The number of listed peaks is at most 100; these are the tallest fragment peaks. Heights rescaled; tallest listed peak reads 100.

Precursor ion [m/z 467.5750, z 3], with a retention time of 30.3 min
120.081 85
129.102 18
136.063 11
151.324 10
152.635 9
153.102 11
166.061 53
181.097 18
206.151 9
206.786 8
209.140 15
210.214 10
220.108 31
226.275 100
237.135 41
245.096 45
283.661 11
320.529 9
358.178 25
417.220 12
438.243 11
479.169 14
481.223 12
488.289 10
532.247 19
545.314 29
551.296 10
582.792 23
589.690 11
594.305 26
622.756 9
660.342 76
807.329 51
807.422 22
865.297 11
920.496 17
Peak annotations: {"488.289": "y(4)+", "545.314": "y(5)+ +G", "660.342": "y(6)+ +N(+0.98)", "920.496": "y(8)+ +LF", "582.792": "y(10)++ +PM(+15.99)", "237.135": "b(2)+ +VH", "481.223": "b(4)+ +PM(+15.99)", "594.305": "b(5)+ +L", "129.102": "y(1)-H2O+", "209.140": "a(2)+", "245.096": "int PM(+15.99)", "358.178": "int PM(+15.99)L", "120.081": "imm(F)"}
Call: VHPM(+15.99)LFN(+0.98)GANRK
Reliability: very likely
Modified residues: oxidation on M4 and deamidation on N7
Chemical formula: C61H97N19O17S
Theoretical neutral mass: 1399.7031 Da
Precursor mass error: +0.1 ppm
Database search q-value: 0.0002
From protein: Uncharacterized protein (CHLRE_08g368500v5, A8J450)
Position in protein: 105-116
Taxon: Chlamydomonas reinhardtii
Measured neutral mass: 1399.703 Da
Order not fixed by the main ion series: V1-H2, P3-M4, A9-K12

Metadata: Species listed for the study: Synechocystis sp. PCC 6803 and Chlamydomonas reinhardtii. Sample conditions: extract: co-immunoprecipitation eluate, in-gel trypsin digest. Proteins were subjected to digestion with trypsin. Which fragmentation method? HCD.